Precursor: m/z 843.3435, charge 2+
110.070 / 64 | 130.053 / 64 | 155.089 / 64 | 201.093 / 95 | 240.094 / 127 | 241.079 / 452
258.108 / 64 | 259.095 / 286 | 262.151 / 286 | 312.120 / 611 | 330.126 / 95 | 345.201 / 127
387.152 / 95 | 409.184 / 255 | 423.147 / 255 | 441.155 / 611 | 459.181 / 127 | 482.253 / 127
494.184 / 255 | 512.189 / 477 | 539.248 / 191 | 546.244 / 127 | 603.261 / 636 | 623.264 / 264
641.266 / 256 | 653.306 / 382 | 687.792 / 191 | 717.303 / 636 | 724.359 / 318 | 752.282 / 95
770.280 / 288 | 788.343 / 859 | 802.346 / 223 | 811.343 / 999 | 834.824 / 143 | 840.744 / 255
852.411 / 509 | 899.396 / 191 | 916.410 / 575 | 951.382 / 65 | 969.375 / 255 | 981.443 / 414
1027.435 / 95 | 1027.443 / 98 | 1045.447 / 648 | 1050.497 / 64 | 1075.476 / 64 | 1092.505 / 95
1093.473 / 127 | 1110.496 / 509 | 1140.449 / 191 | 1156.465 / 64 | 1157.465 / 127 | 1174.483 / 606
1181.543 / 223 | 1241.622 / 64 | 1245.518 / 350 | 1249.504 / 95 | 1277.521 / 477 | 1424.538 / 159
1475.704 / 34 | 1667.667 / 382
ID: [Gln->pyro-Glu]-QAEEAEEQANGHM[Oxidation]SR
Posterior probability: 0.99
Molecular formula: C65H100N22O29S | Monoisotopic mass: 1684.6747 Da | Error: -1.4 ppm | Cleavages seen: 11 of 14 | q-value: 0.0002 | Residues whose order the peaks leave open: Q1-E3, S14-R15
Ion assignments:
* 811.343 = parent-CH4SO²⁺
* 788.343 = y7
* 1045.447 = y9
* 603.261 = y5
* 717.303 = y6
* 312.120 = b3
* 441.155 = b4
* 1174.483 = y10
* 916.410 = y8
* 512.189 = b5
* 1277.521 = b12
* 981.443 = y9-CH4SO
* 653.306 = y6-CH4SO
* 1245.518 = y11
* 770.280 = b7
* 262.151 = y2
* 623.264 = y11²⁺
* 409.184 = y3
* 423.147 = b4-H2O
* 494.184 = b5-H2O
* 969.375 = b9
* 687.792 = y12²⁺
* 899.396 = y8-NH3
* 1140.449 = b11
* 1424.538 = b13
* 834.824 = parent-NH3²⁺
* 546.244 = y4
* 1157.465 = y10-NH3
* 330.126 = internal AEE
* 387.152 = internal EEQ
* 752.282 = b7-H2O
* 1027.435 = y9-H2O
* 1249.504 = a12
* 951.382 = b9-H2O
* 110.070 = imm(H)
* 258.108 = internal EQ
* 1156.465 = y10-H2O

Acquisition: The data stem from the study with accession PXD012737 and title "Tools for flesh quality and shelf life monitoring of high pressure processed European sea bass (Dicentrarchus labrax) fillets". This one is from Dicentrarchus labrax. The study tests how high pressure processing (600 MPa, 25 °C, 5 min) affects the quality and shelf life of European sea bass fillets stored at 2 °C, compared with unprocessed control fillets. Label-free SWATH-MS proteomics was run on pooled myofibrillar and sarcoplasmic protein extracts from control and processed fillets after short-term and long-term storage. Sample conditions: run type: pooled QC. The peptides result from digestion with trypsin. The mass spectrometer used for acquisition was TripleTOF 5600.